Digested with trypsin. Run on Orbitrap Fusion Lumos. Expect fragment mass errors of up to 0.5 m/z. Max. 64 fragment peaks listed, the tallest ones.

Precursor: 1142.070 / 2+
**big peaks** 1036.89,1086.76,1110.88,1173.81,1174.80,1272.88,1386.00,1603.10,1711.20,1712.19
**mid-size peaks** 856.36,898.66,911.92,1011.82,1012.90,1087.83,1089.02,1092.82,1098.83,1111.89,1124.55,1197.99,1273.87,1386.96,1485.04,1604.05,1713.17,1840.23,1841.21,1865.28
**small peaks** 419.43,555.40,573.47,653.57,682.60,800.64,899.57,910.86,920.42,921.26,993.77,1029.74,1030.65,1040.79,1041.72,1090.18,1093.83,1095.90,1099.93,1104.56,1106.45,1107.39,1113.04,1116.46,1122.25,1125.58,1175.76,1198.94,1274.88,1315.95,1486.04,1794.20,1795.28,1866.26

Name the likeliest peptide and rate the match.
STALAEPEVLVSGNDFYAFPR (confidence 0.99)

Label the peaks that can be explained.
419.43 y(3); 555.40 b(6)-H2O; 573.47 b(6); 653.57 y(5); 800.64 y(6); 856.36 y(15)++; 898.66 b(9) or y(7)-NH3; 911.92 y(16)-H2O++; 993.77 b(10)-H2O; 1011.82 b(10); 1012.90 y(18)++; 1029.74 y(8); 1030.65 y(8) 13C; 1086.76 y(9); 1087.83 y(9) 13C; 1092.82 b(11)-H2O; 1093.83 b(11)-H2O 13C; 1098.83 y(20)++; 1110.88 b(11); 1111.89 b(11) 13C; 1173.81 y(10); 1174.80 y(10) 13C; 1197.99 b(12); 1198.94 b(12) 13C; 1272.88 y(11); 1273.87 y(11) 13C; 1386.00 y(12); 1386.96 y(12) 13C; 1485.04 y(13); 1486.04 y(13) 13C; 1603.10 a(16); 1711.20 y(15); 1712.19 y(15) 13C; 1794.20 b(17); 1795.28 b(17) 13C; 1840.23 y(16); 1841.21 y(16) 13C; 1865.28 b(18); 1866.26 b(18) 13C

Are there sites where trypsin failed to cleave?
Missed sites: 0.

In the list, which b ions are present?
b6, b10, b11, b12, b17 and b18.